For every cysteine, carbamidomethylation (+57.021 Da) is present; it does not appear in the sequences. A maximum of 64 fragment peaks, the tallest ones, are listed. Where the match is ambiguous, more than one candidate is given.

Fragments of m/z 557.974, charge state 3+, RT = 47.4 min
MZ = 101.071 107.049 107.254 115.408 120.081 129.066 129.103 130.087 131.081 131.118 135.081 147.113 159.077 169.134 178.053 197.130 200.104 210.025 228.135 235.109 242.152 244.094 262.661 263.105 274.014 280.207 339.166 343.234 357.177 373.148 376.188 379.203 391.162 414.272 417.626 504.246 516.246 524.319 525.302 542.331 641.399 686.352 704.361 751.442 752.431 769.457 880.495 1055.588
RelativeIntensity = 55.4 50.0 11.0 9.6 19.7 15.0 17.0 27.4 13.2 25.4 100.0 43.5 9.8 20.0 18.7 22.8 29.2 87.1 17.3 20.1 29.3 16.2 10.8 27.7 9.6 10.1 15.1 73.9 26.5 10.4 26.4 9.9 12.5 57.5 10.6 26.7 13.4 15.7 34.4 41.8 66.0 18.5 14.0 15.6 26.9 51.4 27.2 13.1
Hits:
1. LQDFLSAQQVQAPVK: very high, 99%
Mods: none
Elemental formula: C75H122N20O23
Bonds covered: 11 of 14
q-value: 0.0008
Taxon: Homo sapiens
Precursor neutral mass: 1670.900 Da
Residues the ladder does not order: L1-Q2, A7-Q8, P13-V14
Annotation: 101.071 = imm. Q, 120.081 = imm. F, 129.103 = y1-H2O, 130.087 = y1-NH3, 131.081 = int(SA-CO), 147.113 = y1, 159.077 = int(SA), 169.134 = int(PV-CO), 197.130 = int(PV), 200.104 = int(AQ), 228.135 = int(QV), 235.109 = int(DF-CO), 242.152 = b2, 244.094 = int(QD), 263.105 = int(DF), 339.166 = b3-H2O, 343.234 = y3, 357.177 = b3, 376.188 = int(DFL), 391.162 = int(QDF), 414.272 = y4, 504.246 = b4, 525.302 = y5-NH3, 542.331 = y5, 641.399 = y6, 686.352 = b6-H2O, 704.361 = b6, 752.431 = y7-NH3, 769.457 = y7, 880.495 = y8-NH3, 1055.588 = y10

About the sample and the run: Proteolysis: trypsin. MS2 spectra: HCD, acquired on Q Exactive.